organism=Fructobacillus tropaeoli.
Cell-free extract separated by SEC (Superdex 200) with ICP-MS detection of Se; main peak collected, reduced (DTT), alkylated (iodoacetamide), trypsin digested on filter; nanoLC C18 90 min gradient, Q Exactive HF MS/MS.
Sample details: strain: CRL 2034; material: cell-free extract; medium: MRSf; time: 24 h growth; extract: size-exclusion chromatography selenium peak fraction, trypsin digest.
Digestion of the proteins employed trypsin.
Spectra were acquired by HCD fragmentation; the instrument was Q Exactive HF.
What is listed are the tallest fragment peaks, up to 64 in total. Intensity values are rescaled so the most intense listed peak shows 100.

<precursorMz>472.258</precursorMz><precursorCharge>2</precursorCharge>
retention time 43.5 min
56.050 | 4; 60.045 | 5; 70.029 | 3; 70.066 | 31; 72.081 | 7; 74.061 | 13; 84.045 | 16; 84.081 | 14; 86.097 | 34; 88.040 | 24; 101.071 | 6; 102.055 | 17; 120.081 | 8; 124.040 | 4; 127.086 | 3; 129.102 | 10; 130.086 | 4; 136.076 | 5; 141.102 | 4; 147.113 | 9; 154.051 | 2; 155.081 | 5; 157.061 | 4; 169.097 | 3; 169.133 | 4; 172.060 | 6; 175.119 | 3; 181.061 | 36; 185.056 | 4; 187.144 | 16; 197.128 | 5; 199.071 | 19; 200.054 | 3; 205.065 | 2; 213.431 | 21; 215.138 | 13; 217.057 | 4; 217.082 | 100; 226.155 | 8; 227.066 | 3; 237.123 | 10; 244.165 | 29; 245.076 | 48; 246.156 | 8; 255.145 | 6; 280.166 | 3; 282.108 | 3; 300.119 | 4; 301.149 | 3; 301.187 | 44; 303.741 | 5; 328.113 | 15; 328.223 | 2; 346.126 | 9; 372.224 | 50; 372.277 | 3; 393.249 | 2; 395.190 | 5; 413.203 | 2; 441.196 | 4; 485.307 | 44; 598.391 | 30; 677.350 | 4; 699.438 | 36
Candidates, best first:
  DETLIAGPK (confidence 99%)
Molecular formula: C41H70N10O15
Calculated mass: 942.5022 Da
Intensity explained: 75%
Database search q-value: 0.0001
Source protein: Contains 28 RHS repeats (RhsA) (R53137_KAKDMLNK_00832, A0ABM9MUM6)
Residues: 971-979
What each peak is:
  147.113 y1 +K
  244.165 y2 +P
  301.187 y3 +G
  372.224 y4 +A
  485.307 y5 +I
  598.391 y6 +L
  699.438 y7 +T
  245.076 b2 +DE
  346.126 b3 +T
  129.102 y1-H2O
  130.086 y1-NH3
  226.155 y2-H2O
  227.066 b2-H2O
  328.113 b3-H2O
  441.196 b4-H2O
  88.040 a1
  217.082 a2
  127.086 int GP-CO
  155.081 int GP
  187.144 int TL-CO
  197.128 int TL-H2O
  215.138 int TL
  328.223 int TLI
  70.066 immonium P
  74.061 immonium T
  84.045 immonium E-H2O
  84.081 immonium K-NH3
  86.097 immonium L/I
  102.055 immonium E